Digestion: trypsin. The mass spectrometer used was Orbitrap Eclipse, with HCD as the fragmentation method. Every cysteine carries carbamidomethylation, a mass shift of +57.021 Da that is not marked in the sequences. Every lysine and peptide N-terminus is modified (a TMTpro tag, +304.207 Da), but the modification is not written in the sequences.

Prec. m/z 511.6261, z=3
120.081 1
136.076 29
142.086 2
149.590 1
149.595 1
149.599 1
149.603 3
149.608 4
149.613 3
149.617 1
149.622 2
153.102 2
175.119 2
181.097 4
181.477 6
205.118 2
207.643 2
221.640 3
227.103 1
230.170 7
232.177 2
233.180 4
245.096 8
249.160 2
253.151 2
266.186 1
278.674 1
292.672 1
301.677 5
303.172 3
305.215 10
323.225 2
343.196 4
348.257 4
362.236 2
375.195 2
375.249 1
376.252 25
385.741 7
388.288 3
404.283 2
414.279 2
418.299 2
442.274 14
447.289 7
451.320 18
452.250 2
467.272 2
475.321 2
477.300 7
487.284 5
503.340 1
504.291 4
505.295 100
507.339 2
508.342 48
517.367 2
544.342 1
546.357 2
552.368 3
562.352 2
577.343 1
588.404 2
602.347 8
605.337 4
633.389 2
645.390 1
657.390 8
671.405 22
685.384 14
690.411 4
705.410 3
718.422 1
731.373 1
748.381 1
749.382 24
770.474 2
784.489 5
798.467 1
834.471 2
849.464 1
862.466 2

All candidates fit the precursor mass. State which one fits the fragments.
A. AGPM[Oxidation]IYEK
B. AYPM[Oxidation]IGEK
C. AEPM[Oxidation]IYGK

AEPM[Oxidation]IYGK, option C.

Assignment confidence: 99%
Matched peaks:
Y immonium: 136.076
internal EP: 227.103
internal PM[Oxidation]: 245.096
tag ion: 305.215
a_1: 348.257
b_1: 376.252
y_1: 451.320
a_2: 477.300
b_2-H2O: 487.284
b_2: 505.295
y_2: 508.342
b_3: 602.347
y_3: 671.405
b_4-CH4SO: 685.384
b_4-H2O: 731.373
b_4: 749.382
y_4: 784.489
b_5-CH4SO: 798.467
a_5: 834.471
b_5: 862.466